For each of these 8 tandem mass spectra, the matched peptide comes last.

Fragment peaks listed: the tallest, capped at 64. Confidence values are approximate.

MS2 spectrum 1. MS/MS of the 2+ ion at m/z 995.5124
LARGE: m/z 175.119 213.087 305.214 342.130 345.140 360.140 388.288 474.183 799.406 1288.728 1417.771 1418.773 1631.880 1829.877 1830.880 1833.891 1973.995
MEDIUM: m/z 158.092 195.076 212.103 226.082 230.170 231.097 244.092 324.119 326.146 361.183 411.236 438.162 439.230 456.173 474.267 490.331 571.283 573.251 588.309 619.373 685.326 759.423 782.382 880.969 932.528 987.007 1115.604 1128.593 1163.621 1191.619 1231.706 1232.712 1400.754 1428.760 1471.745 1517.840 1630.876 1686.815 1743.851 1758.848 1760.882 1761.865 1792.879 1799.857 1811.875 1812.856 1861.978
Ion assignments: 799.406 -> y7, 213.087 -> b2-H2O, 175.119 -> y1, 1288.728 -> y9, 305.214 -> whole tag, 342.130 -> b3-H2O, 1417.771 -> y10, 360.140 -> b3, 474.183 -> b4, 345.140 -> TEN internal, 361.183 -> y3, 782.382 -> y7-NH3, 1191.619 -> b8, 573.251 -> b5, 231.097 -> b2, 326.146 -> PNN internal, 474.267 -> y4, 1400.754 -> y10-NH3, 571.283 -> y5-NH3, 619.373 -> EGK(tmtpro) internal, 588.309 -> y5, 456.173 -> b4-H2O, 1163.621 -> a8, 1232.712 -> y8 iso1, 685.326 -> y6-NH3, 1231.706 -> y8, 439.230 -> PNNL internal, 158.092 -> y1-NH3, 1630.876 -> y12
Match: (ac)-STENVEGK(tmtpro)PNNLGER
Match probability: 99%
Lower-ranked matches: none found
Modifications: acetylation on the N-terminus and a TMTpro tag on K8; Calculated monoisotopic mass: 1989.0088 Da; Mass error: +0.7 ppm

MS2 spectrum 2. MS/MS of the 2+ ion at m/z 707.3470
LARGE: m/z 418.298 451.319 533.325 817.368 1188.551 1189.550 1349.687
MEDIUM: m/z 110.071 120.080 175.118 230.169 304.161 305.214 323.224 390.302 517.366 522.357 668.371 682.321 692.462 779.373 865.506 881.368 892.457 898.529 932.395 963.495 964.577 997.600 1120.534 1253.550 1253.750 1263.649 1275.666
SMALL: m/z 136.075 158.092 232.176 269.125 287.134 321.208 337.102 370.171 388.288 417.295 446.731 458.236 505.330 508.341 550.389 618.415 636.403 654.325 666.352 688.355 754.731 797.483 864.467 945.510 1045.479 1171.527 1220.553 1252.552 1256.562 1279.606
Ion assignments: 817.368 -> y7-CH4SO, 418.298 -> b1, 533.325 -> b2, 175.118 -> y1, 682.321 -> b3, 305.214 -> whole tag, 390.302 -> a1, 892.457 -> b5, 779.373 -> b4, 932.395 -> y8-CH4SO, 881.368 -> y7, 963.495 -> b6, 668.371 -> y6-CH4SO, 304.161 -> y2, 458.236 -> y4-CH4SO, 864.467 -> a5, 158.092 -> y1-NH3, 505.330 -> a2, 654.325 -> a3, 287.134 -> y2-NH3
Match: [+304.2071]-LDC[+45.9877]PLAM[+15.9949]ER
Match probability: 90%
Lower-ranked matches: none found
Protein's organism: Mus musculus

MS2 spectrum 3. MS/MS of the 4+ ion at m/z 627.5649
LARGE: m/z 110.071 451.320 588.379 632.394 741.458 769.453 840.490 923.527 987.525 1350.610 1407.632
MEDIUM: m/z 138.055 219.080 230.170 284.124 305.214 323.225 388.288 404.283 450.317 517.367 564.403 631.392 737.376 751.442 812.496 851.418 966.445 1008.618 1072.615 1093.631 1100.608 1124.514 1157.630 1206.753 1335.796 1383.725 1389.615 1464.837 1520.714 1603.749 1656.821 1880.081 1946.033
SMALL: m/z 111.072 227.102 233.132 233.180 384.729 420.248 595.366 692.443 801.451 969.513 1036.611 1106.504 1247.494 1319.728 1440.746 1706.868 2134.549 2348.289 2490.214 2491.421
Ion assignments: 632.394 -> b3, 769.453 -> b4, 110.071 -> Imm-H, 451.320 -> y1, 840.490 -> b5, 987.525 -> b6, 588.379 -> y2, 1407.632 -> y10, 1350.610 -> y9, 741.458 -> a4, 923.527 -> b6-CH4SO, 1157.630 -> b8, 1124.514 -> y7, 305.214 -> whole tag, 851.418 -> y4, 737.376 -> y3, 404.283 -> b1, 1520.714 -> y11, 517.367 -> b2, 966.445 -> y5, 1072.615 -> a7, 812.496 -> a5, 1093.631 -> b8-CH4SO, 751.442 -> b4-H2O, 1603.749 -> y12-CH4SO, 1100.608 -> b7, 284.124 -> GPE internal, 1656.821 -> b13, 219.080 -> AM[+15.9949] internal, 1383.725 -> b10, 1389.615 -> y10-H2O, 227.102 -> PE internal, 1319.728 -> b10-CH4SO, 969.513 -> b6-H2O, 1706.868 -> b14-CH4SO, 1440.746 -> b11, 1106.504 -> y7-H2O, 1036.611 -> b7-CH4SO
Match: [+304.2071]-VLDHAM[+15.9949]IGPEGTDNC[+45.9877]HK[+304.2071]
Match probability: 90%
Lower-ranked matches: none found
Protein's organism: Mus musculus

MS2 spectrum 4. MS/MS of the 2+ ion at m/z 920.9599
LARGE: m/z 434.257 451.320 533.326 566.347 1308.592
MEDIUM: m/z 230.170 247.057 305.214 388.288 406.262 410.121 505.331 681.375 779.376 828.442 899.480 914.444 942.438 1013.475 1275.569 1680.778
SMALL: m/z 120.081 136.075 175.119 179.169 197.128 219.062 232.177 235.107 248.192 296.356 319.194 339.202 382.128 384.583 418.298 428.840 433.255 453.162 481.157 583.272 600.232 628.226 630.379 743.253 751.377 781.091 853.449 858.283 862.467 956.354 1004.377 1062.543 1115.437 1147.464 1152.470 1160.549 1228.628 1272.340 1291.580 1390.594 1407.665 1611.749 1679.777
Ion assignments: 434.257 -> b1, 533.326 -> b2, 1308.592 -> y8, 451.320 -> y1, 566.347 -> y2, 305.214 -> whole tag, 505.331 -> a2, 406.262 -> a1, 828.442 -> y4, 681.375 -> y3, 899.480 -> y5, 942.438 -> b5, 410.121 -> PC[+45.9877]Y internal, 1275.569 -> b8, 1013.475 -> b6, 779.376 -> b4, 247.057 -> PC[+45.9877] internal, 914.444 -> a5, 1407.665 -> y9, 1390.594 -> b9, 1062.543 -> y6, 743.253 -> PC[+45.9877]YAFD internal, 481.157 -> PC[+45.9877]YA internal, 1160.549 -> b7, 136.075 -> Imm-Y, 630.379 -> b3, 628.226 -> PC[+45.9877]YAF internal, 751.377 -> a4, 219.062 -> PC[+45.9877]-CO internal, 120.081 -> Imm-F, 197.128 -> VP internal, 235.107 -> YA internal
Match: [+304.2071]-EVPC[+45.9877]YAFDDK[+304.2071]
Match probability: 90%
Lower-ranked matches: none found
Protein's organism: Mus musculus

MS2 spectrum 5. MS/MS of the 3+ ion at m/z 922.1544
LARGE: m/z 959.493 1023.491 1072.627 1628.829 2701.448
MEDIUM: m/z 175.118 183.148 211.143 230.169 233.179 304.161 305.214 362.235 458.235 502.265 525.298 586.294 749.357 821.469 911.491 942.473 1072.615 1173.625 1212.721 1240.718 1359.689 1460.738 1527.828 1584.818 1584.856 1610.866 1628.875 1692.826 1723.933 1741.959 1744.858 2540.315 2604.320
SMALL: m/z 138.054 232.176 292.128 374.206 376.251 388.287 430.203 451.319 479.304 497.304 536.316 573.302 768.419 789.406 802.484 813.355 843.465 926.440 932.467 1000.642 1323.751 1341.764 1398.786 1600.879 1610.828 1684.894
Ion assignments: 1072.627 -> b4, 959.493 -> y8-CH4SO, 1628.829 -> y15-CH4SO, 1023.491 -> y8, 1628.875 -> b10, 1527.828 -> b9, 175.118 -> y1, 911.491 -> b12-NH3++, 1610.866 -> b10-H2O, 1359.689 -> y12-CH4SO, 1173.625 -> y10-CH4SO, 305.214 -> whole tag, 749.357 -> y6-CH4SO, 1741.959 -> b11, 1460.738 -> y13-CH4SO, 1240.718 -> b6, 525.298 -> b2, 362.235 -> b1, 1692.826 -> y15, 183.148 -> IP-CO internal, 211.143 -> IP internal, 1723.933 -> b11-H2O, 502.265 -> PLYQ internal, 1212.721 -> a6, 586.294 -> y5-CH4SO, 304.161 -> y2, 458.235 -> y4-CH4SO, 813.355 -> y6, 1341.764 -> b7, 573.302 -> PLYQA internal, 497.304 -> a2, 1600.879 -> a10, 1323.751 -> b7-H2O, 1398.786 -> b8, 374.206 -> PLY internal, 926.440 -> y7, 292.128 -> YQ internal, 479.304 -> b3++
Match: (tmtpro)-GYK(tmtpro)DPATGETIPLYQAM(ox)ER
Match probability: 99%
Lower-ranked matches: none found
Modifications: a TMTpro tag on the N-terminus, a TMTpro tag on K3 and oxidation on M17; Calculated monoisotopic mass: 2763.4399 Da; Mass error: +0.5 ppm; Protein's organism: Mus musculus

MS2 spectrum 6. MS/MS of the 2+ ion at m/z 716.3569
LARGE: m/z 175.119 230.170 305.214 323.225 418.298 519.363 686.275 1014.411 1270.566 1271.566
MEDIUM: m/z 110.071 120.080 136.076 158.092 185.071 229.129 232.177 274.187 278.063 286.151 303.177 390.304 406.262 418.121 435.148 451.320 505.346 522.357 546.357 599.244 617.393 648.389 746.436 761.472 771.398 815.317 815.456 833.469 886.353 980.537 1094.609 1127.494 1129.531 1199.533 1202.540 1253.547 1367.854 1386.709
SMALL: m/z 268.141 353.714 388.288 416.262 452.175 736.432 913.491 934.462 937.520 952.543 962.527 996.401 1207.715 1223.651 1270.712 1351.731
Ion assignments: 686.275 -> y5, 418.298 -> b1, 175.119 -> y1, 305.214 -> whole tag, 1014.411 -> y8, 833.469 -> b5, 546.357 -> b2, 390.304 -> a1, 746.436 -> b4, 120.080 -> Imm-F, 886.353 -> y7, 815.456 -> b5-H2O, 286.151 -> y2-NH3, 617.393 -> b3, 980.537 -> b6, 435.148 -> y3-NH3, 158.092 -> y1-NH3, 1129.531 -> b7, 815.317 -> y6, 599.244 -> y4, 303.177 -> y2, 996.401 -> y8-H2O, 952.543 -> a6, 452.175 -> y3, 962.527 -> b6-H2O
Match: [+304.2071]-LQAESFC[+45.9877]QR
Match probability: 90%
Lower-ranked matches: none found

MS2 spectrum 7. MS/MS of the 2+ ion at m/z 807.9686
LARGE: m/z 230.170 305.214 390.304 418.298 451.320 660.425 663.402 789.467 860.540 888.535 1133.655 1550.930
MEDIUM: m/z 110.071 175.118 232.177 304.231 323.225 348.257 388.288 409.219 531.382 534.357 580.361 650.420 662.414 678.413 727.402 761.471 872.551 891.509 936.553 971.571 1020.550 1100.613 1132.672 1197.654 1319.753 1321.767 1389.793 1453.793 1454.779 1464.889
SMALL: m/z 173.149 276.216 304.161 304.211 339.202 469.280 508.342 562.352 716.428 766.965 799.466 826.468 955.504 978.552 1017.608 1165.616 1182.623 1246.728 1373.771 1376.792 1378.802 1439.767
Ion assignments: 418.298 -> b1, 305.214 -> whole tag, 390.304 -> a1, 789.467 -> b4, 451.320 -> y1, 663.402 -> y3-CH4SO, 888.535 -> b5, 660.425 -> b3, 860.540 -> a5, 531.382 -> b2, 580.361 -> y2, 971.571 -> b6-CH4SO, 1100.613 -> b7-CH4SO, 1020.550 -> y6-CH4SO, 891.509 -> y5-CH4SO, 761.471 -> a4, 727.402 -> y3, 826.468 -> y4, 955.504 -> y5, 562.352 -> y2-H2O
Match: (tmtpro)-ILEEVM(ox)EK(tmtpro)
Match probability: 99%
Lower-ranked matches: none found
Modifications: a TMTpro tag on the N-terminus, oxidation on M6 and a TMTpro tag on K8; Calculated monoisotopic mass: 1613.9195 Da; Mass error: +1.9 ppm; Protein's organism: Mus musculus

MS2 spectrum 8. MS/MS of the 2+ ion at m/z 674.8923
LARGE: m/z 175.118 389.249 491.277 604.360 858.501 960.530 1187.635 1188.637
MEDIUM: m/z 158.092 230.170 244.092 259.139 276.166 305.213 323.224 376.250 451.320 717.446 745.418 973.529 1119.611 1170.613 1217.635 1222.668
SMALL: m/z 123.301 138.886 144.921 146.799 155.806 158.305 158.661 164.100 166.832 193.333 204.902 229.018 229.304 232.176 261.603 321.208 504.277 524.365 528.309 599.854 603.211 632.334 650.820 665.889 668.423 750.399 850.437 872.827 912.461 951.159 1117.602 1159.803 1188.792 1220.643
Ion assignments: 389.249 -> y3, 858.501 -> y7, 960.530 -> b6, 491.277 -> b2, 175.118 -> y1, 604.360 -> b3, 717.446 -> b4, 259.139 -> y2-NH3, 973.529 -> y8, 745.418 -> y6, 376.250 -> b1, 276.166 -> y2, 158.092 -> y1-NH3, 244.092 -> QD internal, 305.213 -> whole tag, 504.277 -> y4, 665.889 -> parent-H2O++, 632.334 -> y5
Match: (tmtpro)-ADLLQDITR
Match probability: 99%
Lower-ranked matches: none found
Modifications: a TMTpro tag on the N-terminus; Calculated monoisotopic mass: 1347.7683 Da; Mass error: +1.3 ppm; Protein's organism: Mus musculus

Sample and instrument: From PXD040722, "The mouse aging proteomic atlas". Derived from Mus musculus. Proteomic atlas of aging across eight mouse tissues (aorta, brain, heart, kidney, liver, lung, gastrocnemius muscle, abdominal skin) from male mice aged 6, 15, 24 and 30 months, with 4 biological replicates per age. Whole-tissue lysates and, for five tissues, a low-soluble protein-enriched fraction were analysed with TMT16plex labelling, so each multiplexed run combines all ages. Proteins were digested with trypsin. Spectra from Orbitrap Fusion Lumos.